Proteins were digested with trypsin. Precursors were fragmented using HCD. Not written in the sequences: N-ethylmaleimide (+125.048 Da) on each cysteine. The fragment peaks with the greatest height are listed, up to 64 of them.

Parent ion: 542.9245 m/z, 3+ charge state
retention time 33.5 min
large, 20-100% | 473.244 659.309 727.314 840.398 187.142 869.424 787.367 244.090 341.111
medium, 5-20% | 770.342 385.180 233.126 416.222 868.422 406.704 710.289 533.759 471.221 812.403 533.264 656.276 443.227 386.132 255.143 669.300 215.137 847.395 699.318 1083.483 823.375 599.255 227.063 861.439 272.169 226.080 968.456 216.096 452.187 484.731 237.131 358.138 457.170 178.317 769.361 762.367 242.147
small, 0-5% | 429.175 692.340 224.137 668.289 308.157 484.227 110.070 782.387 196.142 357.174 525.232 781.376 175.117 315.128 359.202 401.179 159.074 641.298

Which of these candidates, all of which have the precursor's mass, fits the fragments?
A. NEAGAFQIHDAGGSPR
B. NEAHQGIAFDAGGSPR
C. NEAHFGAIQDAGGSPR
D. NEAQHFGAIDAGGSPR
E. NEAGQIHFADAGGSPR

Option C, NEAHFGAIQDAGGSPR.

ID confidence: confident
Identified fragments: 110.070 immonium H, 175.117 y1, 216.096 a2, 226.080 b2-H2O, 227.063 b2-NH3, 242.147 int. IQ, 244.090 b2, 255.143 y2-NH3, 272.169 y2, 315.128 b3, 357.174 int. IQD, 359.202 y3, 385.180 y8-H2O 2+, 416.222 y4, 452.187 b4, 473.244 y5, 484.731 b9 2+, 599.255 b5, 641.298 y7-H2O, 656.276 b6, 659.309 y7, 669.300 b14-H2O 2+, 692.340 y14 2+, 699.318 a7, 710.289 b7-NH3, 727.314 b7, 769.361 y8-H2O, 770.342 y8-NH3, 787.367 y8, 812.403 a8, 823.375 b8-NH3, 840.398 b8, 968.456 b9, 1083.483 b10